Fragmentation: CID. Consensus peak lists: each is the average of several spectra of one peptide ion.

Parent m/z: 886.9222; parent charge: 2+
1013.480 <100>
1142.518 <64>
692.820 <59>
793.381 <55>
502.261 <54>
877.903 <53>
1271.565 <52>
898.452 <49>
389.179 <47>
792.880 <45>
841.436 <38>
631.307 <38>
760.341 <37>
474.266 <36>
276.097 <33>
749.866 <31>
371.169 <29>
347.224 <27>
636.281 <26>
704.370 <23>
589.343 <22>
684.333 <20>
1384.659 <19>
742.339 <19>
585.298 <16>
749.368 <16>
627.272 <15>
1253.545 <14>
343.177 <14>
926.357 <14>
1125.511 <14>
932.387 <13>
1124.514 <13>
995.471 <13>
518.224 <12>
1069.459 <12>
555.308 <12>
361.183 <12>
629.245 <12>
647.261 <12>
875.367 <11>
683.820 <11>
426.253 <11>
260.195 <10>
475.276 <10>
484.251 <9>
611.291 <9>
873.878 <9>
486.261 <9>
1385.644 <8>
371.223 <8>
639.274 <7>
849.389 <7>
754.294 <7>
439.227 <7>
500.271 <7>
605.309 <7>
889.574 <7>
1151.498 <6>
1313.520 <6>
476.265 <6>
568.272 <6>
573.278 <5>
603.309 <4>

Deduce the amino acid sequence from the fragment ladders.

Precursor: m/z 886.9222; charge: 2+; neutral mass: 1771.830 Da.

The y ladder begins at 19.018 (water plus a proton) and is read from the C-terminus:
y2 260.195: +241.177 = tentatively K + L/I, order unknown
y3 347.224: +87.029 = S
y5 589.343: +242.119 = tentatively E + L/I, or K + N, or N + Q, order unknown
y6 704.370: +115.027 = D
y7 841.436: +137.066 = H
y8 898.452: +57.016 = G
y9 1013.480: +115.028 = a gap consistent with D
y10 1142.518: +129.038 = E
y11 1271.565: +129.047 = E
y12 1384.659: +113.094 = L/I
Subtracting the last y ion from MH+: 388.18 = unidentified residues

b series, read from the N-terminus, beginning at a proton (1.007):
b 276.097: +275.090 = tentatively M(+15.99) + Q, order unknown
b 389.179: +113.082 = L/I
b 502.261: +113.082 = L/I
b 631.307: +129.046 = E
b 760.341: +129.034 = E
b 875.367: +115.026 = a gap consistent with D
b 932.387: +57.020 = G
b 1069.459: +137.072 = H
b 1313.520: +244.061 = tentatively D + E, order unknown

Between the cleavages of b 1313.520 and y 589.343, by the precursor mass: 129.02 = E
Between the cleavages of b 1313.520 and y 347.224, by the precursor mass: 113.10 = L/I

These steps get as far as (275.090 Da)LLEE(115.026 Da)GHDELS(241.177 Da), leaving the gaps open. Each L may be isoleucine.

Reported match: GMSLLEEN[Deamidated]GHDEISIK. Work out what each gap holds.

275.090 = GMS (calculated 275.094)
115.026 = N[Deamidated] (calculated 115.027)
241.177 = IK (calculated 241.179)
Its calculated mass is 1771.830 Da, and the precursor gives 1771.830.

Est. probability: 99%
Peaks accounted for: y2 260.195 | y3 347.224 | y5 589.343 | y6 704.370 | y7 841.436 | y8 898.452 | y9 1013.480 | y10 1142.518 | y11 1271.565 | y11++ 636.281 | y12 1384.659 | y12++ 692.820 | y13++ 749.368 | y14++ 792.880 | b3 276.097 | b4 389.179 | b5 502.261 | b6 631.307 | b7 760.341 | b8 875.367 | b9 932.387 | b10 1069.459 | b12 1313.520 | y9-H2O 995.471 | y10-H2O 1124.514 | y10-NH3 1125.511 | y11-H2O 1253.545 | y11-H2O++ 627.272 | y12-H2O++ 683.820 | y15-H2O++ 849.389 | b4-H2O 371.169 | b5-H2O 484.251 | b7-H2O 742.339 | a4 361.183 | a5 474.266 | a6 603.309 | precursor-H2O++ 877.903 | a5 iso1 475.276 | y14++ iso1 793.381 | y12 iso1 1385.644